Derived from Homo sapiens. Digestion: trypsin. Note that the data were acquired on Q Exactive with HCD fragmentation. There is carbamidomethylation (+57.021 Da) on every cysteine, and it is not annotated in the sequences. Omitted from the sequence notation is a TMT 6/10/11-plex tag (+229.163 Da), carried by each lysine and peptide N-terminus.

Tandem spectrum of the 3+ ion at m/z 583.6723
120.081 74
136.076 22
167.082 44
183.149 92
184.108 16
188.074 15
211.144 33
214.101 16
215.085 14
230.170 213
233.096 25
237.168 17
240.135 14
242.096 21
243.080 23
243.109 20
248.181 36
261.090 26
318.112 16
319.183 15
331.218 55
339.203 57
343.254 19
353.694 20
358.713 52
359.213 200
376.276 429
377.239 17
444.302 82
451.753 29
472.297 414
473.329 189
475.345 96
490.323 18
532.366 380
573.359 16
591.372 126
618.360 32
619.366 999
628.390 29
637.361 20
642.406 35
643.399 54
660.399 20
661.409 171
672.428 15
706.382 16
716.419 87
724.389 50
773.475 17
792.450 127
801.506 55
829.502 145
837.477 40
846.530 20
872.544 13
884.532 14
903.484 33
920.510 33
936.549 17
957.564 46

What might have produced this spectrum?
ELFPIQMEGVK [99%]

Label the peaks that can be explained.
{"120.08": "imm(F)", "183.15": "internal-PI-CO", "211.14": "internal-PI", "230.17": "cleaved tag", "233.10": "internal-ME-CO", "243.08": "internal-ME-H2O", "261.09": "internal-ME", "318.11": "internal-MEG", "331.22": "a1", "339.20": "internal-PIQ", "359.21": "b1", "376.28": "y1", "444.30": "a2", "451.75": "y6-H2O^2", "472.30": "b2", "475.35": "y2", "532.37": "y3", "591.37": "a3", "619.37": "b3", "643.40": "y4-H2O", "661.41": "y4", "716.42": "b4", "792.45": "y5", "801.51": "a5", "829.50": "b5", "903.48": "y6-NH3", "920.51": "y6", "957.56": "b6"}

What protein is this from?
Mitochondrial import receptor subunit TOM40 homolog (TOMM40, O96008), residues 92 to 102.